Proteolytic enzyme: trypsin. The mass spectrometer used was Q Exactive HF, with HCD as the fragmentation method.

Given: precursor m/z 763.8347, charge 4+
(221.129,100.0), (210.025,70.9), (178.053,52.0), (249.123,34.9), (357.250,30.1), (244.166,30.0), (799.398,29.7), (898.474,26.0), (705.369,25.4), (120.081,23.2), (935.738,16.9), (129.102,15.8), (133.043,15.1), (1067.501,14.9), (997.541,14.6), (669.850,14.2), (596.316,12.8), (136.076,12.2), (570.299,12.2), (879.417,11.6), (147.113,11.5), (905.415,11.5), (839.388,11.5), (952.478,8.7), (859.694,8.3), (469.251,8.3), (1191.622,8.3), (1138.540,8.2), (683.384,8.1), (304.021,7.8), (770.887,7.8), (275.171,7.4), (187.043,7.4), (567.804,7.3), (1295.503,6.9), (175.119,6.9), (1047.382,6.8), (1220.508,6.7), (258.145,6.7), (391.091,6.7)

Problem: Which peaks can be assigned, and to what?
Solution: 120.081 immonium F, 129.102 y(1)-H2O, 133.043 immonium C(cam), 136.076 immonium Y, 147.113 y(1), 221.129 a(2), 249.123 b(2), 258.145 y(2)-NH3, 275.171 y(2), 391.091 C(cam)DD internal, 469.251 y(4), 567.804 y(10)²⁺, 570.299 y(5), 596.316 y(11)²⁺, 669.850 y(12)²⁺, 683.384 y(6), 705.369 y(13)²⁺, 770.887 y(14)²⁺, 799.398 y(15)²⁺, 859.694 y(22)³⁺, 879.417 y(16)²⁺, 898.474 y(8), 905.415 b(7), 997.541 y(9), 1191.622 y(11), 1220.508 y(21)²⁺, 1295.503 b(10)

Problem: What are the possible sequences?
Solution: TFVQHYEC(cam)DDC(cam)GMAFGHVSQLTGHQK (prob. 99%)